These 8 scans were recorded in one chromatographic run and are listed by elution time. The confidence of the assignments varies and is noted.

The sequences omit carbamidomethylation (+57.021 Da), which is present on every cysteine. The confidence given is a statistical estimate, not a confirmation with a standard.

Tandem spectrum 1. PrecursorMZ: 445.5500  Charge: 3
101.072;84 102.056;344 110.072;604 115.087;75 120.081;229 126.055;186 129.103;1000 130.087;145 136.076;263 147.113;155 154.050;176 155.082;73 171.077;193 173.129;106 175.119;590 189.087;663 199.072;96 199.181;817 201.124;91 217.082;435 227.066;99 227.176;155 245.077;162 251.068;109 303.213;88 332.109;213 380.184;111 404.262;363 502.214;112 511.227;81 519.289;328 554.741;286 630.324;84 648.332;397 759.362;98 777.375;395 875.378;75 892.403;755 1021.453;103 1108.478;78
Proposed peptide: LLSEDEEDTKR
How sure: 0.90
Also possible: n/a
Mods: none; Monoisotopic mass: 1333.6361 Da; Error: -6.0 ppm; Neutral mass: 1333.628 Da; Order taken from the database: none
Labelled peaks: 102.056 (immonium E) | 173.129 (LS-CO internal) | 175.119 (y_1) | 189.087 (SE-CO internal) | 199.072 (SE-H2O internal) | 199.181 (a_2) | 201.124 (LS internal) | 217.082 (SE internal) | 227.066 (ED-H2O internal) | 227.176 (b_2) | 245.077 (ED internal) | 303.213 (y_2) | 332.109 (SED internal) | 380.184 (y_6-H2O++) | 404.262 (y_3) | 511.227 (y_8++) | 519.289 (y_4) | 554.741 (y_9++) | 630.324 (y_5-H2O) | 648.332 (y_5) | 759.362 (y_6-H2O) | 777.375 (y_6) | 875.378 (y_7-NH3) | 892.403 (y_7) | 1021.453 (y_8) | 1108.478 (y_9)

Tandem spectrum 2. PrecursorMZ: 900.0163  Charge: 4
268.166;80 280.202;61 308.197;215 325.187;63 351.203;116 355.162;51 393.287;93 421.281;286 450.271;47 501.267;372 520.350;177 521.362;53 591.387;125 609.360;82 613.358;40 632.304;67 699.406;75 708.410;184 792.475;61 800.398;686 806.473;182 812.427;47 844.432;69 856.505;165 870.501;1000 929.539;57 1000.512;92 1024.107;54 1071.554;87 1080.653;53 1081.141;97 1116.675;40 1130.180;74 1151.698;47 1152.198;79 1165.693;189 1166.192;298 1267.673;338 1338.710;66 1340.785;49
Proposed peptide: REPVRAPAVAVAPTPVQPPIIVAPVATVPAMPQEK
How sure: 0.90
Also possible: n/a
Mods: none; Monoisotopic mass: 3596.0276 Da; Error: +2.4 ppm; Neutral mass: 3596.036 Da; Order taken from the database: R1-P7, A8-A12, P13-T14, P15-Q17, P18-I20, I21-V22, P24-V25, T27-V28, P29-A30, P32-K35
Labelled peaks: 268.166 (PAV internal) | 308.197 (PPI internal) | 325.187 (PVQ internal) | 355.162 (PQE internal) | 421.281 (PPII internal) | 501.267 (y_4) | 520.350 (PPIIV internal) | 591.387 (PPIIVA internal) | 609.360 (b_12++) | 632.304 (y_5) | 699.406 (b_14-H2O++) | 708.410 (b_14++) | 800.398 (y_7) | 806.473 (b_7) | 870.501 (b_17++) | 929.539 (y_18++) | 1000.512 (y_9) | 1024.107 (b_20++) | 1071.554 (y_10) | 1130.180 (b_22++) | 1165.693 (b_23++) | 1166.192 (b_23++ isotope) | 1267.673 (y_12) | 1338.710 (y_13) | 1340.785 (b_27-H2O++)

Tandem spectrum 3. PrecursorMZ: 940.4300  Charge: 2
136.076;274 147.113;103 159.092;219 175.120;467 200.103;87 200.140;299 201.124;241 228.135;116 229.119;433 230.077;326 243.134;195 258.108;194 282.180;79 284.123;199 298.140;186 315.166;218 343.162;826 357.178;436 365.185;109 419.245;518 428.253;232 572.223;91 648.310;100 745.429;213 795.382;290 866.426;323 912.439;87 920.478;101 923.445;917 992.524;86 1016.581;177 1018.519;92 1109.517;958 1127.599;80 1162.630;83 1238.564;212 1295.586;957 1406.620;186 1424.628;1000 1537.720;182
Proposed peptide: IDNIEGEWGAFNDIMR
How sure: 0.90
Also possible: n/a
Mods: none; Monoisotopic mass: 1878.8570 Da; Error: -6.2 ppm; Neutral mass: 1878.845 Da; Order taken from the database: I1-D2, N12-D13, I14-M15
Labelled peaks: 159.092 (immonium W) | 175.120 (y_1) | 200.140 (NI-CO internal) | 201.124 (a_2) | 228.135 (NI internal) | 229.119 (b_2) | 230.077 (DN internal) | 243.134 (IE internal) | 315.166 (a_3) | 343.162 (b_3) | 357.178 (NIE internal) | 419.245 (y_3) | 648.310 (y_5) | 795.382 (y_6) | 866.426 (y_7) | 923.445 (y_8) | 1109.517 (y_9) | 1238.564 (y_10) | 1295.586 (y_11) | 1406.620 (y_12-H2O) | 1424.628 (y_12) | 1537.720 (y_13)

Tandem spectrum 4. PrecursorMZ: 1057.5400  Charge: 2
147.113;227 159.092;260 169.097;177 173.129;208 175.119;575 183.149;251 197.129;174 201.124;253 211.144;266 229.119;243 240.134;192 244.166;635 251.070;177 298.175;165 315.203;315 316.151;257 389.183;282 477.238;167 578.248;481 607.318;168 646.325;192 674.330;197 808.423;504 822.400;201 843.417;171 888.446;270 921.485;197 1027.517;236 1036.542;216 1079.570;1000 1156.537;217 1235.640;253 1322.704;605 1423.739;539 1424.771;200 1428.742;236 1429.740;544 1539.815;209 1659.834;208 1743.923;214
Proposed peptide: SDLFDLTSGVGTLSGSYVAPK
How sure: 0.98
Also possible: n/a
Mods: none; Monoisotopic mass: 2113.0579 Da; Error: +3.6 ppm; Neutral mass: 2113.065 Da; Order taken from the database: S1-L3, F4-D5, S8-V10, G11-L13, S14-V18
Labelled peaks: 147.113 (y_1) | 169.097 (AP internal) | 173.129 (LS-CO internal) | 201.124 (LS internal) | 229.119 (DL internal) | 244.166 (y_2) | 298.175 (y_3-NH3) | 315.203 (y_3) | 316.151 (b_3) | 477.238 (FDLT internal) | 578.248 (b_5) | 808.423 (y_8) | 1079.570 (y_11) | 1322.704 (y_14) | 1423.739 (y_15)

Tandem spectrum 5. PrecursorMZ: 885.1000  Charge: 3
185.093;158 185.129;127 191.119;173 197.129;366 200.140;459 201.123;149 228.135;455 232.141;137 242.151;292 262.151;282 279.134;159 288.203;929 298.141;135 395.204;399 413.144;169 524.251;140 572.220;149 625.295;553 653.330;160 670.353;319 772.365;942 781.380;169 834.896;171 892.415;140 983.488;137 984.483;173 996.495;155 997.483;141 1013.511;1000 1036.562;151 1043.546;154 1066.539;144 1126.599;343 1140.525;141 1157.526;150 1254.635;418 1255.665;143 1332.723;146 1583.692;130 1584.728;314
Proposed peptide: NLSQNIQEDDLQQLQLFTEYGR isolated at M+1
How sure: 0.45
Also possible: NLSQNIQEDDLQ(+0.98)QLQLFTEYGR (0.30); NLSQNIQ(+0.98)EDDLQQLQLFTEYGR (0.10)
Neutral mass: 2652.278 Da (M+1 peak)
Labelled peaks (first sequence): 200.140 (a_2) | 201.123 (LS internal) | 228.135 (b_2) | 232.141 (y_2) | 242.151 (IQ internal) | 298.141 (b_3-NH3) | 395.204 (y_3) | 524.251 (y_4) | 625.295 (y_5) | 653.330 (b_6-NH3) | 670.353 (b_6) | 772.365 (y_6) | 781.380 (b_7-NH3) | 996.495 (y_8-NH3) | 1013.511 (y_8) | 1126.599 (y_9) | 1157.526 (b_10) | 1254.635 (y_10)

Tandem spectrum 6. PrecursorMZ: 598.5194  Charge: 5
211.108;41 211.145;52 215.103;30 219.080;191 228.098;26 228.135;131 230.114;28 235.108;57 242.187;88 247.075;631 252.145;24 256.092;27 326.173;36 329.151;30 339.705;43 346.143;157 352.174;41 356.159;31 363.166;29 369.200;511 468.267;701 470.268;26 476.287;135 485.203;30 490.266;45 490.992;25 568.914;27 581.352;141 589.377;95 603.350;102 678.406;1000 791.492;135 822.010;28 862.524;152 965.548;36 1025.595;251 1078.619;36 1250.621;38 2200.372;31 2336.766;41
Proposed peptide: MDVQGSTQDSAIKDFVLKYALPLVGHR
How sure: 0.90
Also possible: n/a
Mods: none; Monoisotopic mass: 2987.5539 Da; Error: +2.3 ppm; Neutral mass: 2987.561 Da; Order taken from the database: M1-D2, Q4-K18, G25-R27
Labelled peaks: 211.145 (LP internal) | 215.103 (DV internal) | 219.080 (a_2) | 228.135 (VQ internal) | 230.114 (TQ internal) | 235.108 (YA internal) | 242.187 (IK internal) | 247.075 (b_2) | 339.705 (y_6++) | 346.143 (b_3) | 352.174 (y_3-NH3) | 369.200 (y_3) | 468.267 (y_4) | 476.287 (LKYA internal) | 490.266 (KDFV internal) | 581.352 (y_5) | 678.406 (y_6) | 791.492 (y_7) | 862.524 (y_8) | 1025.595 (y_9)

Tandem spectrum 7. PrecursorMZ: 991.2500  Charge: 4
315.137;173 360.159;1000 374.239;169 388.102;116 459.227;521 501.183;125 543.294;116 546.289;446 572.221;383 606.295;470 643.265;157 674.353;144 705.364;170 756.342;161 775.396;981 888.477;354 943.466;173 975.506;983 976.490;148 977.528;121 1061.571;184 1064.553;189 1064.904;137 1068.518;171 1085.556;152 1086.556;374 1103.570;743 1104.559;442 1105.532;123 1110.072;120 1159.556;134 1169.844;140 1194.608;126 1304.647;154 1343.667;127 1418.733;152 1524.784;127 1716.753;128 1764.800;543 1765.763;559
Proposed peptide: DLMVFVTNPDGSPAYRVPVAVQGEDTVQSLTQGDGVAK isolated at M+1
How sure: 0.80
Also possible: n/a
Neutral mass: 3960.971 Da (M+1 peak)
Labelled peaks: 360.159 (b_3) | 374.239 (y_4) | 459.227 (b_4) | 546.289 (y_6) | 606.295 (b_5) | 674.353 (y_7) | 705.364 (b_6) | 775.396 (y_8) | 888.477 (y_9) | 943.466 (y_19-NH3++) | 975.506 (y_10) | 1085.556 (y_11-H2O) | 1086.556 (y_11-H2O isotope) | 1103.570 (y_11)

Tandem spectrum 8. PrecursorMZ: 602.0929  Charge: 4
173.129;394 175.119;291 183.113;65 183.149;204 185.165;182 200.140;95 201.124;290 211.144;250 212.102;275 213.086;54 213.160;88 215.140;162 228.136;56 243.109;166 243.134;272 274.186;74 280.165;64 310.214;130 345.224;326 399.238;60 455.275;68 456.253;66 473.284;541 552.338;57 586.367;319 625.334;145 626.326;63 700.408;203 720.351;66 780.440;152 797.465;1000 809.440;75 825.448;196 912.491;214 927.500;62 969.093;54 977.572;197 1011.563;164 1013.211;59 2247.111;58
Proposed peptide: TVNQSLLSPLVLEVDPNIQAVR
How sure: 0.90
Also possible: n/a
Mods: none; Monoisotopic mass: 2404.3326 Da; Error: +4.1 ppm; Neutral mass: 2404.342 Da; Order taken from the database: T1-V2, N3-E13
Labelled peaks: 173.129 (a_2) | 175.119 (y_1) | 183.113 (b_2-H2O) | 183.149 (PL-CO internal) | 185.165 (LV-CO internal) | 200.140 (NI-CO internal) | 201.124 (b_2) | 211.144 (PL internal) | 212.102 (PN internal) | 213.086 (DP internal) | 213.160 (LV internal) | 215.140 (LE-CO internal) | 228.136 (NI internal) | 243.109 (NQ internal) | 243.134 (LE internal) | 274.186 (y_2) | 310.214 (PLV internal) | 345.224 (y_3) | 399.238 (y_7++) | 455.275 (y_4-H2O) | 456.253 (y_4-NH3) | 473.284 (y_4) | 552.338 (PLVLE internal) | 586.367 (y_5) | 625.334 (b_6-H2O) | 700.408 (y_6) | 780.440 (y_7-NH3) | 797.465 (y_7) | 825.448 (b_8-H2O) | 912.491 (y_8) | 1011.563 (y_9)

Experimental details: This one is from Homo sapiens. Conditions of this sample: material: colon mucosa biopsy (sigmoid); clinical group: ulcerative colitis (non-inflamed tissue); method: nanoLC C18, Q Exactive Plus, positive DDA, label-free. Precursor fragmentation: HCD.